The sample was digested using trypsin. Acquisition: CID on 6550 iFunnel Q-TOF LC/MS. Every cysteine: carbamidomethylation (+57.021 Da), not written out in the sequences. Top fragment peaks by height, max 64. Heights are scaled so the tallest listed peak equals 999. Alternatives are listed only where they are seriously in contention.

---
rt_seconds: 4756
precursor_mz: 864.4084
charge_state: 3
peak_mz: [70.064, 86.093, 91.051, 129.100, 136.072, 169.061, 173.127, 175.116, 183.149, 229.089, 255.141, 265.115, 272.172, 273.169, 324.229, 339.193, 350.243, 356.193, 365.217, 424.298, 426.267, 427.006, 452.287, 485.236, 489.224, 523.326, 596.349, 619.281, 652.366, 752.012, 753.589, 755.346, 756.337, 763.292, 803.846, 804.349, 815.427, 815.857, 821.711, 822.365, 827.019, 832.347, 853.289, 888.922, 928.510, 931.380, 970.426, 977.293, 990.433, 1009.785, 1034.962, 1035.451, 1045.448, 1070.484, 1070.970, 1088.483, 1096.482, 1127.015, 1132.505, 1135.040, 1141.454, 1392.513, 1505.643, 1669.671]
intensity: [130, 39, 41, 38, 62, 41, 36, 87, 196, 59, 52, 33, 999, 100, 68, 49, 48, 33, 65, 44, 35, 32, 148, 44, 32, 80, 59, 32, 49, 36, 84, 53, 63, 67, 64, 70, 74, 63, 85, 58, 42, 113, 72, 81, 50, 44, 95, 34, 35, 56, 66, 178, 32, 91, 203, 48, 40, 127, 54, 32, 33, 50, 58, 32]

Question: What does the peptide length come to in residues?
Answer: Length: 24 residues.

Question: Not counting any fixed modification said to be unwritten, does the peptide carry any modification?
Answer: No reportable modification.

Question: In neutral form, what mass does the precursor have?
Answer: 2590.203 Da, i.e. (m/z − 1.00728) × 3.

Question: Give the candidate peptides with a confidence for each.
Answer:
1. GAPIIAEYLGGAVNCDAYHMTDPR - near certain

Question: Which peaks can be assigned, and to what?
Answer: P immonium 70.064, y1 175.116, y2-NH3 255.141, y2 272.172, internal-PII 324.229, b5 452.287, b6 523.326, y5 619.281, b7 652.366, y6 756.337, y14++ 803.846, y14++ M+1 804.349, b8 815.427, y15++ 832.347, b9 928.510, y17++ 970.426, y8 990.433, y18++ 1034.962, y19++ 1070.484, y20++ 1127.015